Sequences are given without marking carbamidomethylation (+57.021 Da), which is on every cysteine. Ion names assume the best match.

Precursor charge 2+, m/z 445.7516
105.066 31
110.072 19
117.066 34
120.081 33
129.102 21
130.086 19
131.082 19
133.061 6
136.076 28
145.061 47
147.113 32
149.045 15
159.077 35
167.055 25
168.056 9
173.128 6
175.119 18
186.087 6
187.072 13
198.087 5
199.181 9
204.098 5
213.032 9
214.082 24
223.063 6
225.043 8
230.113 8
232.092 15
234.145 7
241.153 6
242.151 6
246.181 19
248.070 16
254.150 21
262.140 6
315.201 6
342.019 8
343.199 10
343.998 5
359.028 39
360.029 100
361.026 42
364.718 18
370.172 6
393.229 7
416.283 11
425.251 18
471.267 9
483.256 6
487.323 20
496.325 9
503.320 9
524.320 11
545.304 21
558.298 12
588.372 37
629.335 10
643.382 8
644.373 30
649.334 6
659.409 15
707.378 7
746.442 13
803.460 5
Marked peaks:
117.07  a2
129.10  y1-H2O
130.09  y1-NH3
145.06  b2
147.11  y1
204.10  a3
214.08  b3-H2O
230.11  TAG internal
232.09  b3
242.15  AGL internal
246.18  y2
343.20  TAGL internal
364.72  y8-H2O++
393.23  y9-H2O++
416.28  y4
487.32  y5
588.37  y6
659.41  y7
746.44  y8
803.46  y9
Putative peptide: SGSATAGLVK
ID confidence: high
Modifications: none; Calculated mass: 889.4869 Da; Precursor error: +2.0 ppm; Cleavages seen: 8 of 9; Observed mass: 889.489 Da

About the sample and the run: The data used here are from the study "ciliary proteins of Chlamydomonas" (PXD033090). The sample comes from Chlamydomonas reinhardtii. Conditions of this sample: strain: 21gr (CC-1690, mt+); genotype: wild type; material: cilia. Proteolytic enzyme: trypsin. Setup: Q Exactive HF, HCD.